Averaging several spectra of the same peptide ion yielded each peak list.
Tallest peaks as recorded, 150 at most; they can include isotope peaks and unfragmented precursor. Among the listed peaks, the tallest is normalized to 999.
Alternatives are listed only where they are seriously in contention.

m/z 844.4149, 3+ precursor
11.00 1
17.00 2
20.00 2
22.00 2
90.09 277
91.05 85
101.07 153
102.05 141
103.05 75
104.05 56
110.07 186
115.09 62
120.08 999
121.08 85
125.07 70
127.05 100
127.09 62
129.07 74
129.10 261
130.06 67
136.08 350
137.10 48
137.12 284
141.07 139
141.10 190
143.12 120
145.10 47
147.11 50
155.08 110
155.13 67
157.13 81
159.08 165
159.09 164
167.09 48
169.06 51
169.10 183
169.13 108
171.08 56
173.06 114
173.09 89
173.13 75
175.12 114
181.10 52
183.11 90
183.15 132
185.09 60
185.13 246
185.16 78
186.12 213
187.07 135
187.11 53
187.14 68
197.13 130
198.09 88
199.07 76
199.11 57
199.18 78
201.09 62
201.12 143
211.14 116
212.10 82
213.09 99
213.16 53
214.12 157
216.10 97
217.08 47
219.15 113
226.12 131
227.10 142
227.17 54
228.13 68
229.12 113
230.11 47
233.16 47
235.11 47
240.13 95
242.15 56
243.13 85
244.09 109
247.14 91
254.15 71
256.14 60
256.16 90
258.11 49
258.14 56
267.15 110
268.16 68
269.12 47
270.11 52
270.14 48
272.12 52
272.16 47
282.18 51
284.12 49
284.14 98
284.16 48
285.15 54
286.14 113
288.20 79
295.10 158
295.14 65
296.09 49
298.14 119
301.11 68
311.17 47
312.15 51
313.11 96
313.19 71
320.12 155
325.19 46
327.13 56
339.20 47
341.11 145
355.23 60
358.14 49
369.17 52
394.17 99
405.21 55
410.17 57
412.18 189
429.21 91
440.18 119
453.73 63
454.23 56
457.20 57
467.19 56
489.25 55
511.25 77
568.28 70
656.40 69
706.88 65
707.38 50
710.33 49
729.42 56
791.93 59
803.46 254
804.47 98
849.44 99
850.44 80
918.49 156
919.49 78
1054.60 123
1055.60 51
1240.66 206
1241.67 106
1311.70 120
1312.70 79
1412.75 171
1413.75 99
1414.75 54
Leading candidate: GN(deam)ANVVF(deam)FDGITAGEK(deam)DFSTLVAR
Certainty: 60%
Peak identities:
imm(F) 120.08
b4-17 341.11
imm(E) 102.05
b5-17 440.18
y1 175.12
b2 173.06
b3 244.09
a3 216.10
a5 429.21
imm(F) isotope 121.08
b5 457.20
b4 358.14

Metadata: In terms of species, the sample is from Escherichia coli. The fragments were produced by HCD.